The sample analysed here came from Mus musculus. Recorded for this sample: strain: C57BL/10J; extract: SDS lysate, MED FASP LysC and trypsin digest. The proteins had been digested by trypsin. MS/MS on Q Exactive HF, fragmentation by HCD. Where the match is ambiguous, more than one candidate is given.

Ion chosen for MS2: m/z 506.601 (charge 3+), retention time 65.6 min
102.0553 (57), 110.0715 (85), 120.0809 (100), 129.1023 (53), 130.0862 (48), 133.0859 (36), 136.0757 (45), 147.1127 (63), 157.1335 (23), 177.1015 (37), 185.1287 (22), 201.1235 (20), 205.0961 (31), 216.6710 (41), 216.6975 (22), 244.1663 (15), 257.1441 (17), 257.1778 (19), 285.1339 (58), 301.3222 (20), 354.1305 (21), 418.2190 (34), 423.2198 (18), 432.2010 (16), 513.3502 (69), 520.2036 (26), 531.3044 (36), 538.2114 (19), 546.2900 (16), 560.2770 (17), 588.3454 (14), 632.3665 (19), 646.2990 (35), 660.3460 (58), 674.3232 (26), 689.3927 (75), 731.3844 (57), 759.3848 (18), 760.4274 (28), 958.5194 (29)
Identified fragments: 147.1127: y1, 423.2198: y3, 560.2770: y4, 674.3232: y5, 418.2190: b3, 531.3044: b4, 660.3460: b5, 731.3844: b6, 958.5194: b8, 129.1023: y1-H2O, 130.0862: y1-NH3, 102.0553: imm E, 110.0715: imm H, 120.0809: imm F
Proposed peptides:
1. NRFLEALNHFEK (0.99)
Modifications: none
Molecular formula: C69H104N20O19
Calculated mass: 1516.7787 Da
Share of listed intensity explained: 47%
Bonds covered: 8 of 11
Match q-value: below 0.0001
From protein: E3 ubiquitin-protein ligase TTC3 (Ttc3, O88196)
Protein's organism: Mus musculus
Observed mass: 1516.781 Da